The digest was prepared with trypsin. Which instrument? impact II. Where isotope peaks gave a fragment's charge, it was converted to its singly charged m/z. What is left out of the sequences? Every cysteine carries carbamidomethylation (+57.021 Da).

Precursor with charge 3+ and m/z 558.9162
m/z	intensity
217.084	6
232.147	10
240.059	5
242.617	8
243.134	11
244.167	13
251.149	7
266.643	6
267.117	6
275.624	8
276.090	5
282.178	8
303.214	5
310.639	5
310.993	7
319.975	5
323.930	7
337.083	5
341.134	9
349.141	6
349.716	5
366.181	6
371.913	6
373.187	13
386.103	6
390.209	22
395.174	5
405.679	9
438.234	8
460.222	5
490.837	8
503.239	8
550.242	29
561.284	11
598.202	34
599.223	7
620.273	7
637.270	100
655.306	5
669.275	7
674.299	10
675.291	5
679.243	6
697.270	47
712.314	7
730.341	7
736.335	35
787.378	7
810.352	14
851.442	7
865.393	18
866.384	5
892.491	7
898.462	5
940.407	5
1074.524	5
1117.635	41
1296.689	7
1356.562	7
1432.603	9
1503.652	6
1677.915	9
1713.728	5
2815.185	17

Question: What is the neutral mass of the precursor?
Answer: (m/z − 1.00728) × 3 = 1673.727 Da.

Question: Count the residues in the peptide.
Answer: Number of residues: 15.

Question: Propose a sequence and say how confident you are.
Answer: HCQGDVLEVSCGTGR 99%

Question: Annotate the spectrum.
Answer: LE internal (243.13), y5 2+ (275.62), b6 2+ (349.14), y4-NH3 (373.19), y4 (390.21), b7 2+ (405.68), y5 (550.24), b5 (598.20), y6 (637.27), a6 (669.28), b6 (697.27), y7 (736.34), b7 (810.35), y8 (865.39)

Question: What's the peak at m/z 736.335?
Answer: That peak, m/z 736.335, is y7: the last 7 residues (VSCGTGR), charge 1+.